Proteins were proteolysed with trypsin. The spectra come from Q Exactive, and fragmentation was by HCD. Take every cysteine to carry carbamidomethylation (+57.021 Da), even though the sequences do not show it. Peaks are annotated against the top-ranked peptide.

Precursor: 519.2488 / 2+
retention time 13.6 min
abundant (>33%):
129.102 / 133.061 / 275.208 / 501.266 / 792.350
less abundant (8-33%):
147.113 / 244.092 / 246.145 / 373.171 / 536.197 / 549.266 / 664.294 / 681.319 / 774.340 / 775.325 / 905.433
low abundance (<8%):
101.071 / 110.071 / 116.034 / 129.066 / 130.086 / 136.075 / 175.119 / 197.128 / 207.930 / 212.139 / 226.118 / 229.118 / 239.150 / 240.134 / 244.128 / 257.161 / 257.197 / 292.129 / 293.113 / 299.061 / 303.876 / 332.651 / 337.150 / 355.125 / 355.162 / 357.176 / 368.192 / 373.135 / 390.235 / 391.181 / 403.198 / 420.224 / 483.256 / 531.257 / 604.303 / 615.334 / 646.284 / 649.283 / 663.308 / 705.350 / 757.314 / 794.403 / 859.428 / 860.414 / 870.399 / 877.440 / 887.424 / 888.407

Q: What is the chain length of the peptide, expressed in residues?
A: 8 residues long.

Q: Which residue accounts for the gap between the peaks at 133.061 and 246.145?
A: The interval measures 113.084 and matches leucine or isoleucine (L/I), residue mass 113.084.

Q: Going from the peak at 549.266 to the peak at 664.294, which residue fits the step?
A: gap=115.028; residue=aspartate (D); residue mass=115.027

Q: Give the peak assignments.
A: y1 at 133.061, y2 at 246.145, b2 at 257.161, b3 at 420.224, b4 at 549.266, b5 at 664.294, b5^2 at 332.651, b6 at 792.350, b7 at 905.433, y1-NH3 at 116.034, y2-NH3 at 229.118, y3-NH3 at 357.176, b2-H2O at 239.150, b2-NH3 at 240.134, b3-NH3 at 403.198, b4-H2O at 531.257, b5-H2O at 646.284, b6-H2O at 774.340, b6-NH3 at 775.325, b7-H2O at 887.424, b7-NH3 at 888.407, a7 at 877.440, int DQ at 244.092, int QY at 292.129, int YE at 293.113, int EDQ-H2O at 355.125, int EDQ at 373.135, int QYED at 536.197, imm(Q) at 101.071, imm(Y) at 136.075

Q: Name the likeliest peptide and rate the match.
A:
1. KQYEDQLN (confidence 0.99)

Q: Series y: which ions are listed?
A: y1 and y2.